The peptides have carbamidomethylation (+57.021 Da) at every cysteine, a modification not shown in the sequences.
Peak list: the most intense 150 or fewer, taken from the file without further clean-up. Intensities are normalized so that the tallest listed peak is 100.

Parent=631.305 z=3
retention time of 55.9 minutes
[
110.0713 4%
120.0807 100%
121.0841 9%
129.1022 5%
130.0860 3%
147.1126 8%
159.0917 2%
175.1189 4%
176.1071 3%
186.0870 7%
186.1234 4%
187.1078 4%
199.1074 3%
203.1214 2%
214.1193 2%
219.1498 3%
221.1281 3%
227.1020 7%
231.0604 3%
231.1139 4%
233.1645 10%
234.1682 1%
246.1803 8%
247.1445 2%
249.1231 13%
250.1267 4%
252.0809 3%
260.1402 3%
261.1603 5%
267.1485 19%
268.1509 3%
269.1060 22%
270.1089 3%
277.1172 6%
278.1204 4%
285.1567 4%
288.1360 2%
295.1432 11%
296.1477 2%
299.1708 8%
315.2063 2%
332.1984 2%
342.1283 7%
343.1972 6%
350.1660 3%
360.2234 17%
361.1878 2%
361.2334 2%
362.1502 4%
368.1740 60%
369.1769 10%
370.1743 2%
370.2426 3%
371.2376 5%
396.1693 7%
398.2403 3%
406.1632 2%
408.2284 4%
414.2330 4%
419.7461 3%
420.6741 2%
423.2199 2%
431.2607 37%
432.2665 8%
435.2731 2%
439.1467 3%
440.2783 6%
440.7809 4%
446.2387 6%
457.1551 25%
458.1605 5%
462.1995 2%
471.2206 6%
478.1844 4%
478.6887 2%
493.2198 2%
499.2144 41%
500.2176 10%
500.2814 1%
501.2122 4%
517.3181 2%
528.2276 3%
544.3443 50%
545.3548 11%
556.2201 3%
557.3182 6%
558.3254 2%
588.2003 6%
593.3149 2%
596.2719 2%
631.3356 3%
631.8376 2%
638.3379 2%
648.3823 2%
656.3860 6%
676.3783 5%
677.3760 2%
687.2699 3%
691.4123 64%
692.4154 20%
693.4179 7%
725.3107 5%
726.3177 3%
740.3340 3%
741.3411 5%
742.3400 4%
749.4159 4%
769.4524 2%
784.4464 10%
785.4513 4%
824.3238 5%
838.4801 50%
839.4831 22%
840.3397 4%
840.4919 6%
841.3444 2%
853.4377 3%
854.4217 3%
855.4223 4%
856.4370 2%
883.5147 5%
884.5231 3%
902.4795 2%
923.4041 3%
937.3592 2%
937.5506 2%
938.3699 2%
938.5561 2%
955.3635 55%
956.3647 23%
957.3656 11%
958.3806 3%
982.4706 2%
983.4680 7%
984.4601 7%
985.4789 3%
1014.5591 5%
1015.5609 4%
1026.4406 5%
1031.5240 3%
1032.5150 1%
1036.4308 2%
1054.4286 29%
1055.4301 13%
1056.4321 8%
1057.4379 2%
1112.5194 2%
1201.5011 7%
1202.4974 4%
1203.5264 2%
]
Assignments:
- 147.1126: y1
- 246.1803: y2
- 360.2234: y3
- 431.2607: y4
- 544.3443: y5
- 691.4123: y6
- 838.4801: y7
- 419.7461: y7 2+
- 937.5506: y8
- 269.1060: b2
- 368.1740: b3
- 499.2144: b4
- 596.2719: b5
- 725.3107: b6
- 840.3397: b7
- 420.6741: b7 2+
- 955.3635: b8
- 478.1844: b8 2+
- 1054.4286: b9
- 1201.5011: b10
- 129.1022: y1-H2O
- 130.0860: y1-NH3
- 343.1972: y3-NH3
- 414.2330: y4-NH3
- 350.1660: b3-H2O
- 937.3592: b8-H2O
- 471.2206: a4
- 1026.4406: a9
- 186.0870: internal-AN
- 186.1234: internal-NV-CO
- 199.1074: internal-PE-CO
- 203.1214: internal-VM-CO
- 214.1193: internal-NV
- 219.1498: internal-VF-CO
- 227.1020: internal-PE
- 231.0604: internal-DD
- 231.1139: internal-VM
- 233.1645: internal-FI-CO
- 247.1445: internal-VF
- 261.1603: internal-FI
- 267.1485: internal-FF-CO
- 285.1567: internal-ANV
- 295.1432: internal-FF
- 299.1708: internal-IAN
- 332.1984: internal-FIA
- 342.1283: internal-PED
- 398.2403: internal-IANV
- 408.2284: internal-FFI
- 446.2387: internal-FIAN
- 457.1551: internal-PEDD
- 556.2201: internal-PEDDV
- 110.0713: immonium H
- 120.0807: immonium F
- 121.0841: immonium F isotope
- 234.1682: internal-FI-CO isotope
- 268.1509: internal-FF-CO isotope
- 270.1089: b2 isotope
- 296.1477: internal-FF isotope
- 369.1769: b3 isotope
- 432.2665: y4 isotope
- 458.1605: internal-PEDD isotope
- 478.6887: b8 2+ isotope
- 500.2176: b4 isotope
- 692.4154: y6 isotope
- 693.4179: y6 2nd isotope
- 726.3177: b6 isotope
- 839.4831: y7 isotope
- 840.4919: y7 2nd isotope
- 841.3444: b7 isotope
- 938.3699: b8-H2O isotope
- 938.5561: y8 isotope
- 956.3647: b8 isotope
- 957.3656: b8 2nd isotope
- 1055.4301: b9 isotope
- 1056.4321: b9 2nd isotope
- 1057.4379: b9 3rd isotope
- 1202.4974: b10 isotope
Sequence: MHVMPEDDVFFIANVK
Certainty: very strong, 99%
Close rivals: none
Chemical formula: C86H130N20O24S2; Taxon: Homo sapiens

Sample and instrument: Taxon: Homo sapiens. Cleavage enzyme: trypsin. Fragmentation type: HCD.